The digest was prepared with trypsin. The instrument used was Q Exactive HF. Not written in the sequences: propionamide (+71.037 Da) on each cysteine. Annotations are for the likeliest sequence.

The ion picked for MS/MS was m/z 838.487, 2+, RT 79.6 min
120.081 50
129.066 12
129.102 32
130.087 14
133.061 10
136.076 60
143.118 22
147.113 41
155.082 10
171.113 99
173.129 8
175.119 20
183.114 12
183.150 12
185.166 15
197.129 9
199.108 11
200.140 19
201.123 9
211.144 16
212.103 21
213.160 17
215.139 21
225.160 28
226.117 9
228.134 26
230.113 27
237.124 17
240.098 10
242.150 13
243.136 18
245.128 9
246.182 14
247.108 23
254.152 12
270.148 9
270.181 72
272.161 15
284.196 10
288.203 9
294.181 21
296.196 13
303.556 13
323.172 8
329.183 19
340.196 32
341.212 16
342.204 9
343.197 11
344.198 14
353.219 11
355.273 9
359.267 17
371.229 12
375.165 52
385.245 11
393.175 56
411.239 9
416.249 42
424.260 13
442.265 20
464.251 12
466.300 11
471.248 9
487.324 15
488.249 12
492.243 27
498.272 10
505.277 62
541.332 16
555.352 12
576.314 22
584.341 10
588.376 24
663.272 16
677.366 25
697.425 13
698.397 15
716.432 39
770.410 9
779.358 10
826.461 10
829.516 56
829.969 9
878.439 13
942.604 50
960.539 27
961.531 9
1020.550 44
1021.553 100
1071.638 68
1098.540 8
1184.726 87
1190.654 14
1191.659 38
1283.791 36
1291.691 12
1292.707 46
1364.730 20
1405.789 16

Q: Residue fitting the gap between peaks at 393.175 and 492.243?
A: The gap amounts to 99.068; the matching residue is valine (V) at residue mass 99.068.

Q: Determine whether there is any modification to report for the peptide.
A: No, none to report.

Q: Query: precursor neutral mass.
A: First m/z − 1.00728, then × 2: 1674.959 Da.

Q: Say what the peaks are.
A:
y(1) +K: 147.113
y(2) +V: 246.182
y(3) +L: 359.267
y(4) +Q: 487.324
y(5) +T: 588.376
y(6) +Q: 716.432
y(7) +L: 829.516
y(8) +L: 942.604
y(9) +E: 1071.638
y(10) +L: 1184.726
y(11) +V: 1283.791
b(3) +YTQ: 393.175
b(4) +V: 492.243
b(8): 960.539
y(1)-H2O: 129.102
y(1)-NH3: 130.087
y(12)-H2O++: 697.425
b(2)-H2O: 247.108
b(3)-H2O: 375.165
a(2): 237.124
a(4): 464.251
precursor-NH3++: 829.969
internal TQV: 329.183
internal VLE: 342.204
internal LQT: 343.197
internal TQVL: 442.265
immonium Y: 136.076

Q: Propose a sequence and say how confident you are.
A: YTQVLELLQTQLVK
P(correct): 0.99
Could also be: none close

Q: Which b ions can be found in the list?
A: b3, b4 and b8.

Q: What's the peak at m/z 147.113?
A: Ion: y(1). m/z: 147.113. Corresponds to the last residue (K), charge 1+.